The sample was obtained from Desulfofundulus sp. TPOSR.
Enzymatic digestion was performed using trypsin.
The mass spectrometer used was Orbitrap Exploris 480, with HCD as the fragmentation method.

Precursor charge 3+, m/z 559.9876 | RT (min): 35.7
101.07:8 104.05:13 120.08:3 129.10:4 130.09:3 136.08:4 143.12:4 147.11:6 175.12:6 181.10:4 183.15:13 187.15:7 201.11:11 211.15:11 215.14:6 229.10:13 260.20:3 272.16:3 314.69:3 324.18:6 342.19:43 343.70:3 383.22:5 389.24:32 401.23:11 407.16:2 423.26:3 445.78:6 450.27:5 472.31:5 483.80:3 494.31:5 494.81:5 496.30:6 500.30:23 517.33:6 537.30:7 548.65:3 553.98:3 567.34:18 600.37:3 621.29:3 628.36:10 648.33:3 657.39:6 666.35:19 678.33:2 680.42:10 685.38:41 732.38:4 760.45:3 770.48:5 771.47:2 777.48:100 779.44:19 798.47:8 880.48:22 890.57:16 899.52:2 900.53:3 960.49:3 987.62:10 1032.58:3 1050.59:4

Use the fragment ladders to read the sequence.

The neutral mass is 1676.941 Da for the 3+ precursor at m/z 559.9876.

y series, C-terminal end first, starting from the mass of water plus a proton (19.018):
y1 147.11: +128.09 = K
y2 260.20: +113.09 = L/I
y3 423.26: +163.06 = Y
y4 537.30: +114.04 = N
y5 666.35: +129.05 = E
y6 779.44: +113.09 = L/I
y7 880.48: +101.04 = T
y9 1050.59: +170.11 = possibly A + V, or G + L/I (order not shown)
Remaining mass between the last y ion and MH+: 627.36 = a stretch of undetermined residues

For the b series, read from the N-terminus and start from a proton (1.007):
b? 401.23: +400.22 = a stretch of undetermined residues
b? 500.30: +99.07 = V
b? 628.36: +128.06 = Q
b? 685.38: +57.02 = G
b? 798.47: +113.09 = L/I
b? 899.52: +101.05 = T

That gives [400.22 Da]VQGLTLENYLK; these steps do not settle the rest. L stands for leucine or isoleucine, which have the same mass.

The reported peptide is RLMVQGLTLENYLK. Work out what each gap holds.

400.22 Da is RLM, whose residues add up to 400.226.
Whole peptide: calculated 1676.928 Da, measured 1676.941.

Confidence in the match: 99%
Annotation: 101.07 is Q immonium; 104.05 is M immonium; 129.10 is y1-H2O; 130.09 is y1-NH3; 136.08 is Y immonium; 147.11 is y1; 260.20 is y2; 272.16 is GLT internal; 314.69 is b5 2+; 401.23 is b3; 407.16 is ENY internal; 423.26 is y3; 450.27 is b8 2+; 472.31 is a4; 500.30 is b4; 537.30 is y4; 553.98 is precursor-H2O 3+; 600.37 is a5; 628.36 is b5; 648.33 is y5-H2O; 657.39 is a6; 666.35 is y5; 685.38 is b6; 770.48 is a7; 779.44 is y6; 798.47 is b7; 880.48 is y7; 899.52 is b8; 1032.58 is y9-H2O; 1050.59 is y9